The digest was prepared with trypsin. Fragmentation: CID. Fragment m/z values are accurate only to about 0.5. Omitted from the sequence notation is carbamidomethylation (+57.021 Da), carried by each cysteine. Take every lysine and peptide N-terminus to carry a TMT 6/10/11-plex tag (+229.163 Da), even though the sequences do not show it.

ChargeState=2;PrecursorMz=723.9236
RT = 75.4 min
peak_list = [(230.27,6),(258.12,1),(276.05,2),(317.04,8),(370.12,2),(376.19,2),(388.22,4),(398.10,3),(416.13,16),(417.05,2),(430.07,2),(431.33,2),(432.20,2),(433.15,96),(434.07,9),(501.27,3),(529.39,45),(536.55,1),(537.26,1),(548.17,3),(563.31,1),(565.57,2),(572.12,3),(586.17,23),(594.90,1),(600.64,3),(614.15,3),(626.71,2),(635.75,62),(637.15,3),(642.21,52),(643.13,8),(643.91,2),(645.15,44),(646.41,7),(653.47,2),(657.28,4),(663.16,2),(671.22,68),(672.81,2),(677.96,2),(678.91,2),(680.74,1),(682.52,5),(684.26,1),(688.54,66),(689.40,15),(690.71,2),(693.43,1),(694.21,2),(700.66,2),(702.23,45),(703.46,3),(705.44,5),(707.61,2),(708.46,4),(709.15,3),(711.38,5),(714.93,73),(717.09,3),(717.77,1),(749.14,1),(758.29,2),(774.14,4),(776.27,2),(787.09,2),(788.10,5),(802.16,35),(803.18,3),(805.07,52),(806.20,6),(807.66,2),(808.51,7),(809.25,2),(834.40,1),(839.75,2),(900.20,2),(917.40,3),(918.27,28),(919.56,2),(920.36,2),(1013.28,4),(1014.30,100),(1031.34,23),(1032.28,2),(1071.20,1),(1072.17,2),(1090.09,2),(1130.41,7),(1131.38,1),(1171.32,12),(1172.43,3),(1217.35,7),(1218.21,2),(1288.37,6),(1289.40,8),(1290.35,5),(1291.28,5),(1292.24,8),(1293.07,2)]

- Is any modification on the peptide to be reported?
  No modifications to list.

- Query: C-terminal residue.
  Lysine [K].

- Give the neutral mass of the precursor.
  Using (m/z − 1.00728) × 2, the mass is 1445.833 Da.

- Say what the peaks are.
  317.04 = b(1) | 398.10 = b(2)-H2O | 416.13 = b(2) | 417.05 = b(2) isotope | 433.15 = y(2) | 434.07 = y(2) isotope | 501.27 = a(3) | 548.17 = y(3) | 642.21 = b(4) | 643.13 = b(4) isotope | 645.15 = y(4) | 714.93 = precursor-H2O++ | 788.10 = y(5)-NH3 | 802.16 = b(5) | 803.18 = b(5) isotope | 805.07 = y(5) | 806.20 = y(5) isotope | 918.27 = y(6) | 1013.28 = y(7)-H2O | 1014.30 = b(7) | 1031.34 = y(7) | 1032.28 = y(7) isotope | 1130.41 = y(8) | 1131.38 = y(8) isotope

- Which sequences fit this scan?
  * SVLICPDGK (confident)

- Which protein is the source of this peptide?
  Isocitrate dehydrogenase [NADP] cytoplasmic (Idh1, O88844), residues 293 to 301.